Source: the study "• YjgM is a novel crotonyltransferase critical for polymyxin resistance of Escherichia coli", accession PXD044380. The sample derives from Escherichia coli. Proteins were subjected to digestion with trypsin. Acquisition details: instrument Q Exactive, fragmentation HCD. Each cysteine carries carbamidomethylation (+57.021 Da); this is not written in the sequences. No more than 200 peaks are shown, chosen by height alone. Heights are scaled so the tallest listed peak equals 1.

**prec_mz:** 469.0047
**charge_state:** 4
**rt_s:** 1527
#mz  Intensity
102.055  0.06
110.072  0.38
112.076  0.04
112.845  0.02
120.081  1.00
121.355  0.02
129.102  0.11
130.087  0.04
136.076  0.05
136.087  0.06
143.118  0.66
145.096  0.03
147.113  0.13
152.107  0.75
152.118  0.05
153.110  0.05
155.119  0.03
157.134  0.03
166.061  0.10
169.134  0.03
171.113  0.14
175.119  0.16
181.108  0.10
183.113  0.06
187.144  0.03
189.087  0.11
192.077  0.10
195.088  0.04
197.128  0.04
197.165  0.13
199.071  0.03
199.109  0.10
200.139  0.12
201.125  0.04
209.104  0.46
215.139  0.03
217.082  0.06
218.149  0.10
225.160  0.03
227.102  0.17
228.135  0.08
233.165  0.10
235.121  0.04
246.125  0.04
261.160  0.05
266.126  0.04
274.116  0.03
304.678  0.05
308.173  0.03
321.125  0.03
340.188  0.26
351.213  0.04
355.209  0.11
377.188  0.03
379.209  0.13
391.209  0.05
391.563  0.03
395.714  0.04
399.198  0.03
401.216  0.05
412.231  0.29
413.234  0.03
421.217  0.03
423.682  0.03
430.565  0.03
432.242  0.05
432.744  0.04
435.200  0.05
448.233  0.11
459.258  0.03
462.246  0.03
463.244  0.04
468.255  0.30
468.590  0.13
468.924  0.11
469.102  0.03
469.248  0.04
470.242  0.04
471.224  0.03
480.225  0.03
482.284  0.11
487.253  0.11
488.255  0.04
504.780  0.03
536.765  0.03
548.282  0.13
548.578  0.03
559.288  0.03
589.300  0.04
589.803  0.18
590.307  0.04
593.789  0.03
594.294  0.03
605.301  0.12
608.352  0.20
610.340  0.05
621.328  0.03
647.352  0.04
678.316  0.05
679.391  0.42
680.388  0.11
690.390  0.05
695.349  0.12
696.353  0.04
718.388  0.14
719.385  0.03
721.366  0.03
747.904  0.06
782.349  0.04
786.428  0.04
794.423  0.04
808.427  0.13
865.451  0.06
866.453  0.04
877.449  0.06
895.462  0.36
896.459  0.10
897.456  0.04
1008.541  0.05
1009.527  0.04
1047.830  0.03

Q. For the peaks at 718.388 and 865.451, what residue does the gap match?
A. Between the peaks lies a gap of 147.063, matching phenylalanine (F), for which the residue mass is 147.068.

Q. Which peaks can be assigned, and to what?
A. [(102.055, "immonium E"), (110.072, "immonium H"), (120.081, "immonium F"), (129.102, "y1-H2O"), (130.087, "y1-NH3"), (143.118, "a2"), (147.113, "y1"), (171.113, "b2"), (181.108, "int AH-CO"), (189.087, "int SE-CO"), (195.088, "int GH"), (199.071, "int SE-H2O"), (199.109, "int PE-CO"), (200.139, "y2-H2O"), (201.125, "y2-NH3"), (209.104, "int AH"), (217.082, "int SE"), (218.149, "y2"), (227.102, "int PE"), (233.165, "int LF-CO"), (235.121, "int HP"), (261.160, "int LF"), (266.126, "int GHA"), (304.678, "y5++"), (308.173, "int VAH"), (340.188, "int PEL"), (351.213, "a4"), (355.209, "y3"), (379.209, "b4"), (391.209, "int K(cr)GH"), (395.714, "y7-H2O++"), (412.231, "y4"), (413.234, "y4 13C"), (435.200, "int AHPE"), (448.233, "y8++"), (462.246, "int AK(cr)GH"), (487.253, "int PELF"), (488.255, "int PELF 13C"), (504.780, "y9++"), (605.301, "b6"), (608.352, "y5"), (679.391, "y6"), (680.388, "y6 13C"), (690.390, "a7"), (718.388, "b7"), (719.385, "b7 13C"), (747.904, "y13++"), (808.427, "y7"), (865.451, "b8"), (866.453, "b8 13C"), (877.449, "y8-H2O"), (895.462, "y8"), (896.459, "y8 13C"), (897.456, "y8 13C2"), (1008.541, "y9")]

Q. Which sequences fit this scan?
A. AVAHPELFLSEAK(cr)GHAK
Confidence: 90%

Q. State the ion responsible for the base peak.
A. The peak at m/z 120.081 belongs to immonium F, i.e. the immonium ion of phenylalanine.

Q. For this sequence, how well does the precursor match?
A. With a calculated m/z of 469.0046, the error comes to +0.2 ppm.

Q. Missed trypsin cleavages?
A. None present.